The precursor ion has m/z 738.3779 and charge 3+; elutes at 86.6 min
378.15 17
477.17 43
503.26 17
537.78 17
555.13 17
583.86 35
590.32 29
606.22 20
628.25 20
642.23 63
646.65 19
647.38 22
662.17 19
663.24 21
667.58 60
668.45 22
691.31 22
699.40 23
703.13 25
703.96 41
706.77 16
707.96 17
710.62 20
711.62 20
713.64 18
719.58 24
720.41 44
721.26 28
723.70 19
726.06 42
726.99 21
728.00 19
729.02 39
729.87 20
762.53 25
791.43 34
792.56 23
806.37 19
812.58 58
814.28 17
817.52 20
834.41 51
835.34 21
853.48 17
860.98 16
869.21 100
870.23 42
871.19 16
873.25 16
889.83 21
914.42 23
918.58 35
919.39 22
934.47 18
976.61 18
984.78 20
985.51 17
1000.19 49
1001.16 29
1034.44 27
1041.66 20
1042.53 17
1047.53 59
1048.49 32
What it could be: {"DVYVITDQIPVFVTM(+15.99)SQKN": 0.55, "DVYVITDQIP(+15.99)VFVTMSQKN": 0.05}
Neutral mass: 2212.112 Da
Fragment annotation, assuming the first: y10++ at 583.86, y14++ at 812.58, y15++ at 869.21, y16++ at 918.58, y17++ at 1000.19, b3 at 378.15, b4 at 477.17, b5 at 590.32, b6 at 691.31, b7 at 806.37, b8 at 934.47, b9 at 1047.53, y5-NH3 at 606.22, b9 isotope at 1048.49

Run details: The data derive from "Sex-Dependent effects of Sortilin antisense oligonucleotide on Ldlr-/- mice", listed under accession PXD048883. The sample was prepared from Mus musculus. Sample conditions: material: aortic arch; genotype: Ldlr knockout; medium: high-fat diet; time: 15 weeks of treatment; treatment: control antisense oligonucleotide (ASO-CT). Enzyme used for proteolysis: trypsin. Acquisition details: instrument Orbitrap Fusion Lumos, fragmentation CID. Expect fragment mass errors of up to 0.5 m/z.